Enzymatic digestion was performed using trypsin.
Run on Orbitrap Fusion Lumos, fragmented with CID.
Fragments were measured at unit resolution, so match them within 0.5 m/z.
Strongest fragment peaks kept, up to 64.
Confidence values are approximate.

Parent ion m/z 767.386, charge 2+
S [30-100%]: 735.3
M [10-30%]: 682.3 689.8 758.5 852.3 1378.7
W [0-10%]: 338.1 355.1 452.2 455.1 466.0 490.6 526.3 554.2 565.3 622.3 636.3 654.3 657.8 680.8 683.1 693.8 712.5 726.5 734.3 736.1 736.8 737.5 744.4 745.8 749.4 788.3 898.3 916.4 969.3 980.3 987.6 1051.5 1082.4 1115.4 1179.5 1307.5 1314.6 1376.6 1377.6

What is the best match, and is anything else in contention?
1. (tmtpro)-M(ox)LATDGAAQQAH - 99%

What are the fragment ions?
355.1: y3
554.2: y5
565.3: b2
636.3: b3
682.3: y7
683.1: y7 M+1
758.5: p-H2O^2+
852.3: b5
980.3: b7
1051.5: b8
1082.4: y11
1179.5: b9
1307.5: b10
1378.7: b11

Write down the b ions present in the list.
b2, b3, b5, b7, b8, b9, b10 and b11.